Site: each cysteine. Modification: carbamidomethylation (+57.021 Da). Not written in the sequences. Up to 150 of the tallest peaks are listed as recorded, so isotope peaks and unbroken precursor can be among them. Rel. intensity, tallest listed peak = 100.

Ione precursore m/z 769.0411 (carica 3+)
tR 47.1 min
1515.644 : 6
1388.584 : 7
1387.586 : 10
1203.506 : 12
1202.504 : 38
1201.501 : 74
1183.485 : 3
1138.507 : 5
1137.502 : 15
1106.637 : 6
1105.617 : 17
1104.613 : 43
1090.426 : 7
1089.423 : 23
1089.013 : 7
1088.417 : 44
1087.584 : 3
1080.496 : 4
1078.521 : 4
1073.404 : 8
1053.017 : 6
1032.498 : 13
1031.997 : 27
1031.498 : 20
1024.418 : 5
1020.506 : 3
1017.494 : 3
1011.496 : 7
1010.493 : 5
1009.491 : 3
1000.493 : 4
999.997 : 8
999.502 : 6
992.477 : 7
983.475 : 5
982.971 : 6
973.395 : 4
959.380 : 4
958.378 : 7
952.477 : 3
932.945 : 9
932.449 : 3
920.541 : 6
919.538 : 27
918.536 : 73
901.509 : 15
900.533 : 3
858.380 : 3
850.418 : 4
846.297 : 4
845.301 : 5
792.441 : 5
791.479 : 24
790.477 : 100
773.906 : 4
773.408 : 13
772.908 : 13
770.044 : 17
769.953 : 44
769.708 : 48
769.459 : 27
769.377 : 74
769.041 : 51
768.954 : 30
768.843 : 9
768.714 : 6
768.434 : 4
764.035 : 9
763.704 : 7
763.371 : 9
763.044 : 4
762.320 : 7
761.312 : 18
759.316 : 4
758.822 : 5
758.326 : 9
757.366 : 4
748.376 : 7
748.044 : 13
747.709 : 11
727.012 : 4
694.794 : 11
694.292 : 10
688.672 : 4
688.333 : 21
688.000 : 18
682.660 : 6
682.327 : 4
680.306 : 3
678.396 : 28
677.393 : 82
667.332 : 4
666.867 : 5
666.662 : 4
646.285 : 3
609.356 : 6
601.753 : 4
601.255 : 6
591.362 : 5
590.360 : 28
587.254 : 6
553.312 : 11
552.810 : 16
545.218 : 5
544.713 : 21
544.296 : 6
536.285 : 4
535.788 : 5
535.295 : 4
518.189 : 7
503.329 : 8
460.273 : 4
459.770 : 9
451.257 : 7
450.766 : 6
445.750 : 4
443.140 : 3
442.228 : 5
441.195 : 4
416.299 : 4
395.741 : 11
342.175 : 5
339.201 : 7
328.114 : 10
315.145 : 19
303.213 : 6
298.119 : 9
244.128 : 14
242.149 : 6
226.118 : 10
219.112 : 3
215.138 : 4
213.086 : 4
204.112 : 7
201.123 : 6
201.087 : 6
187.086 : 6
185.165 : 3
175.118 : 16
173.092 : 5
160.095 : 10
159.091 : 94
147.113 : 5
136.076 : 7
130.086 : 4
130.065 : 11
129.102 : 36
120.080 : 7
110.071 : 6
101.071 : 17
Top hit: KDPTGM[Oxidation]DPDDIWQLSSSLKR
Probability: 99%
Competing matches: n/a
Theoretical neutral mass: 2304.1056 Da | Backbone bonds with an ion: 17 of 19 | Precursor neutral mass: 2304.101 Da | Stretches of unproven order: G5-M6, P8-D9
Fragment annotation: 175.118 is y(1) | 303.213 is y(2) | 416.299 is y(3) | 503.329 is y(4) | 590.360 is y(5) | 677.393 is y(6) | 339.201 is y(6)^2 | 790.477 is y(7) | 395.741 is y(7)^2 | 918.536 is y(8) | 459.770 is y(8)^2 | 1104.613 is y(9) | 552.810 is y(9)^2 | 609.356 is y(10)^2 | 666.867 is y(11)^2 | 772.908 is y(13)^2 | 932.449 is y(16)^2 | 982.971 is y(17)^2 | 1031.498 is y(18)^2 | 688.000 is y(18)^3 | 1089.013 is y(19)^2 | 244.128 is b(2) | 442.228 is b(4) | 646.285 is b(6) | 761.312 is b(7) | 973.395 is b(9) | 1088.417 is b(10) | 544.713 is b(10)^2 | 1201.501 is b(11) | 601.255 is b(11)^2 | 1387.586 is b(12) | 694.292 is b(12)^2 | 1515.644 is b(13) | 758.326 is b(13)^2 | 900.533 is y(8)-H2O | 901.509 is y(8)-NH3 | 450.766 is y(8)-H2O^2 | 451.257 is y(8)-NH3^2 | 1087.584 is y(9)-NH3 | 544.296 is y(9)-NH3^2 | 999.502 is y(18)-CH4SO^2 | 1080.496 is y(19)-NH3^2 | 226.118 is b(2)-H2O | 1024.418 is b(10)-CH4SO | 1137.502 is b(11)-CH4SO | 1183.485 is b(11)-H2O | 747.709 is precursor-CH4SO^3 | 763.044 is precursor-H2O^3 | 763.371 is precursor-NH3^3 | 769.041 is precursor^3 | 201.123 is internal LS | 213.086 is internal DP | 242.149 is internal QL | 315.145 is internal WQ | 328.114 is internal DPD | 441.195 is internal PDDI | 443.140 is internal DPDD | 518.189 is internal PTGM[Oxidation]D | 101.071 is Q immonium | 159.091 is W immonium | 160.095 is W immonium M+1 | 460.273 is y(8)^2 M+1 | 545.218 is b(10)^2 M+1 | 553.312 is y(9)^2 M+1 | 591.362 is y(5) M+1 | 601.753 is b(11)^2 M+1 | 678.396 is y(6) M+1 | 688.333 is y(18)^3 M+1 | 688.672 is y(18)^3 M+2 | 694.794 is b(12)^2 M+1 | 748.044 is precursor-CH4SO^3 M+1 | 748.376 is precursor-CH4SO^3 M+2 | 758.822 is b(13)^2 M+1 | 762.320 is b(7) M+1 | 763.704 is precursor-NH3^3 M+1 | 764.035 is precursor-NH3^3 M+2 | 769.377 is precursor^3 M+1 | 769.708 is precursor^3 M+2 | 770.044 is precursor^3 M+3 | 773.408 is y(13)^2 M+1 | 773.906 is y(13)^2 M+2 | 791.479 is y(7) M+1 | 919.538 is y(8) M+1 | 920.541 is y(8) M+2 | 983.475 is y(17)^2 M+1 | 999.997 is y(18)-CH4SO^2 M+1 | 1000.493 is y(18)-CH4SO^2 M+2 | 1031.997 is y(18)^2 M+1 | 1032.498 is y(18)^2 M+2 | 1089.423 is b(10) M+1 | 1090.426 is b(10) M+2 | 1105.617 is y(9) M+1 | 1138.507 is b(11)-CH4SO M+1 | 1202.504 is b(11) M+1 | 1203.506 is b(11) M+2 | 1388.584 is b(12) M+1

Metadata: Species of origin: Homo sapiens. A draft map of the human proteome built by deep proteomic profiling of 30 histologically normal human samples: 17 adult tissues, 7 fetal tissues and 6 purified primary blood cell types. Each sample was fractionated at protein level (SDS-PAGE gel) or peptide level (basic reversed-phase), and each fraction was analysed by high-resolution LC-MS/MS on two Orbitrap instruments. Recorded for this sample: clinical group: histologically normal; time: fetal; material: placenta; extract: SDS-PAGE gel protein fractionation; method: gel fractionation, LTQ Orbitrap Velos; fraction: 22. Digestion enzyme: trypsin. The data were collected using HCD fragmentation.